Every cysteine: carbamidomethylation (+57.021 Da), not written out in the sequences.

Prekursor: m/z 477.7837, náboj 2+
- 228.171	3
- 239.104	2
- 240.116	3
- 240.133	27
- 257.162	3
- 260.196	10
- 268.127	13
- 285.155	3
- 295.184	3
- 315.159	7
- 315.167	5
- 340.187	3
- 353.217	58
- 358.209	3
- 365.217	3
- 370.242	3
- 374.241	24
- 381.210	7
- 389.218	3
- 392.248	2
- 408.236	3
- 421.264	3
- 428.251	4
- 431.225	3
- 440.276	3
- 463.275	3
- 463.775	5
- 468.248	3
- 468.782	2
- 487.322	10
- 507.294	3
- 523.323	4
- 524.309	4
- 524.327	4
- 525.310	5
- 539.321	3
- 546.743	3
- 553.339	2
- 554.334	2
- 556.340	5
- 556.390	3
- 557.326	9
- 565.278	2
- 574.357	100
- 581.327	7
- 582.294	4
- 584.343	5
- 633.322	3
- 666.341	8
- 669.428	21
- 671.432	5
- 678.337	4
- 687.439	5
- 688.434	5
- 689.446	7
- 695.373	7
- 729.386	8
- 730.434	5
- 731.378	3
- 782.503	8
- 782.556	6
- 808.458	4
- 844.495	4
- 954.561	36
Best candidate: GD(-h2o)IISLNLK (confidence 0.80); anything else (confidence 0.20)
Measured neutral mass: 953.553 Da
Assigned peaks:
| m/z | ion |
|---|---|
| 260.20 | y2+ |
| 374.24 | y3+ |
| 487.32 | y4+ |
| 574.36 | y5+ |
| 687.44 | y6+ |
| 268.13 | b3+ |
| 381.21 | b4+ |
| 468.25 | b5+ |
| 581.33 | b6+ |
| 695.37 | b7+ |
| 808.46 | b8+ |
| 556.34 | y5-H2O+ |
| 557.33 | y5-NH3+ |
| 669.43 | y6-H2O+ |
| 782.50 | y7-H2O+ |
| 392.25 | y7-NH3++ |
| 440.28 | y8-H2O++ |
| 678.34 | b7-NH3+ |
| 240.13 | a3+ |
| 353.22 | a4+ |
| 468.78 | precursor-H2O++ |
| 954.56 | precursor+ |
| 315.17 | int(SLN) |
| 428.25 | int(ISLN) |

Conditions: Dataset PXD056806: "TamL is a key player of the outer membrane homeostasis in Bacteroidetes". Sample species: Flavobacterium johnsoniae. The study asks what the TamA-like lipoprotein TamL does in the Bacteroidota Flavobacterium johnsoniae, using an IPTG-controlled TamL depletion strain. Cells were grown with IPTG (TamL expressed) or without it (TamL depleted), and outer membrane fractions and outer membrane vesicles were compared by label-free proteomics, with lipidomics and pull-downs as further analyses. The sample: medium: CYE medium. The proteins had been digested by trypsin. Data were collected on timsTOF Pro.